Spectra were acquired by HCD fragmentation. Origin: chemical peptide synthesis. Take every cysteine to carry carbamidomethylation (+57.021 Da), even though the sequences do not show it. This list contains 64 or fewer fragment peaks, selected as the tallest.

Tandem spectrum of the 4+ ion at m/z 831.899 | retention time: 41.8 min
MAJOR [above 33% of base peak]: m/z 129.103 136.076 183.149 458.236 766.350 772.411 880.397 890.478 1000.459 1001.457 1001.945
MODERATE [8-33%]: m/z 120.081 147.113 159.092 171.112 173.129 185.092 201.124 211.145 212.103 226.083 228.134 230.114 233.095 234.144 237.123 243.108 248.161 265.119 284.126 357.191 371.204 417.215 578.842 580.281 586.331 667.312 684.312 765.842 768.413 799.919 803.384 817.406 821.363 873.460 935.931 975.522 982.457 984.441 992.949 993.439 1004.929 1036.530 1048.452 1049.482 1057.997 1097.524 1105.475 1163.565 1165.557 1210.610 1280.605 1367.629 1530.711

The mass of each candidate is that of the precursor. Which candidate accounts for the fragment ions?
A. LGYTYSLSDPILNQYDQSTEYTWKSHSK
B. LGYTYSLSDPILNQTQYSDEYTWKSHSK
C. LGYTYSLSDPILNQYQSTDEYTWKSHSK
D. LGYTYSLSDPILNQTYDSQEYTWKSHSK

Option B: LGYTYSLSDPILNQTQYSDEYTWKSHSK. Ion types: b and y; matched: 16 for A, 21 for B, 17 for C and 16 for D.

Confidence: high
Fragment ions: 129.10 y(1)-H2O, 136.08 imm Y, 147.11 y(1), 159.09 imm W, 171.11 b(2), 173.13 int SL-CO, 183.15 int PI-CO, 201.12 int SL, 211.15 int PI, 212.10 int QT-H2O, 228.13 int LN, 230.11 int QT, 234.14 y(2), 237.12 int YT-CO, 243.11 int NQ, 265.12 int YT, 371.20 y(3), 417.22 b(4)-H2O, 458.24 y(4), 580.28 b(5)-H2O, 586.33 y(5), 667.31 b(6)-H2O, 684.31 y(11)++, 765.84 y(12)++, 766.35 y(12)++ iso1, 772.41 y(6), 821.36 y(13)-NH3++, 873.46 y(7), 880.40 y(14)++, 935.93 y(15)-NH3++, 982.46 b(9)-H2O, 992.95 y(16)-NH3++, 1000.46 b(9), 1001.46 y(16)++, 1036.53 y(8), 1049.48 y(17)-NH3++, 1058.00 y(17)++, 1097.52 b(10), 1165.56 y(9), 1210.61 b(11), 1280.61 y(10), 1367.63 y(11), 1530.71 y(12)